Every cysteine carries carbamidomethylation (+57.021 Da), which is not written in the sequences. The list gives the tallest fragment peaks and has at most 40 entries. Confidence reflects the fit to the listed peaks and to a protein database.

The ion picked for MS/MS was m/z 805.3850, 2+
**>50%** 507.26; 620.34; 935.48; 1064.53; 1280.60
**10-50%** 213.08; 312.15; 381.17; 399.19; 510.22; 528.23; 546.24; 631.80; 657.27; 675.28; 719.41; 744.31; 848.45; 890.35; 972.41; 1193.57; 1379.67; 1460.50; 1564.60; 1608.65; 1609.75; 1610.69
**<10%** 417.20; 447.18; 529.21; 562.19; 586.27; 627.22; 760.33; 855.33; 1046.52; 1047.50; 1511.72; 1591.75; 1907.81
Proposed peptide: ETVSEESEVLCLSK
Confidence: secure, 99%
Other possibilities: none close
Elemental formula: C66H112N16O28S
Monoisotopic mass: 1608.7553 Da
Error: +0.1 ppm
Bond coverage: 9 of 13
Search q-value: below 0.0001
Source protein: Eukaryotic translation elongation factor 2b (LOC115157401, A0A674D6X0)
Measured neutral mass: 1608.755 Da
Order taken from the database: E1-T2, C11-K14
Assigned peaks: {"213.08": "b2-H2O", "312.15": "b3-H2O", "399.19": "b4-H2O", "417.20": "b4", "507.26": "y4", "528.23": "b5-H2O", "546.24": "b5", "620.34": "y5", "631.80": "y11-H2O++", "657.27": "b6-H2O", "675.28": "b6", "719.41": "y6", "744.31": "b7-H2O", "848.45": "y7", "935.48": "y8", "972.41": "b9-H2O", "1046.52": "y9-H2O", "1047.50": "y9-NH3", "1064.53": "y9", "1193.57": "y10", "1280.60": "y11", "1379.67": "y12", "1609.75": "parent"}

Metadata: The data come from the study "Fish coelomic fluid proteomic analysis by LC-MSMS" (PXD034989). Digestion was done with trypsin. Instrument: timsTOF Pro.